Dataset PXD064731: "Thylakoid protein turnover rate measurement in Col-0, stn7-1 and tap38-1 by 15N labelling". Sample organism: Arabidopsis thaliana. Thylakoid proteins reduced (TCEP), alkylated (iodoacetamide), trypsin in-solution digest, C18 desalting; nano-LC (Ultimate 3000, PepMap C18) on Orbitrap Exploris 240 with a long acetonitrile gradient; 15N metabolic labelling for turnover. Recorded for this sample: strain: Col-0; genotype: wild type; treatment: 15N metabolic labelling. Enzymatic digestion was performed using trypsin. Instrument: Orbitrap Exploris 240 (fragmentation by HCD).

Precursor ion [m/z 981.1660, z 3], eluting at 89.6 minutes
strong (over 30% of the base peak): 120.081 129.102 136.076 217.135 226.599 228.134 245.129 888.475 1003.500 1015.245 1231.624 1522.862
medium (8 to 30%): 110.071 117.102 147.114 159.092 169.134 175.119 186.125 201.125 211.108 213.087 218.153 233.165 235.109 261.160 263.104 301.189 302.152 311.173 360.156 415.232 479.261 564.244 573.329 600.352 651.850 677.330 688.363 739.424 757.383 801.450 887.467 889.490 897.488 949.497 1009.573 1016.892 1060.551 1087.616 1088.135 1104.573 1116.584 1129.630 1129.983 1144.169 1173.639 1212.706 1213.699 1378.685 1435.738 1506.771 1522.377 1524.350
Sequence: FDPFGLGKPAEYLQFDLDSLDQNLAK
Confidence: 50%
Next best: FDPFGLGKPAEYLQFDIDSLDQNLAK - 50%
Precursor neutral mass: 2940.476 Da
What each peak is, taking the likeliest candidate: 120.081 [Imm-F]; 217.135 [internal PF-CO]; 1003.500 [y9]; 245.129 [internal PF]; 888.475 [y8]; 228.134 [internal NL]; 136.076 [Imm-Y]; 1231.624 [y11]; 129.102 [y1-H2O]; 1378.685 [y12]; 1116.584 [y10]; 677.330 [b6]; 688.363 [y6]; 573.329 [y5]; 600.352 [internal PFGLGK]; 360.156 [b3]; 263.104 [b2]; 235.109 [a2]; 147.114 [y1]; 302.152 [internal PFG]; 186.125 [internal GK]; 201.125 [y2-NH3]; 1435.738 [b13]; 1104.573 [y19^2]; 218.153 [y2]; 415.232 [internal PFGL]; 801.450 [y7]; 1506.771 [y13]; 564.244 [b5]; 213.087 [internal DP]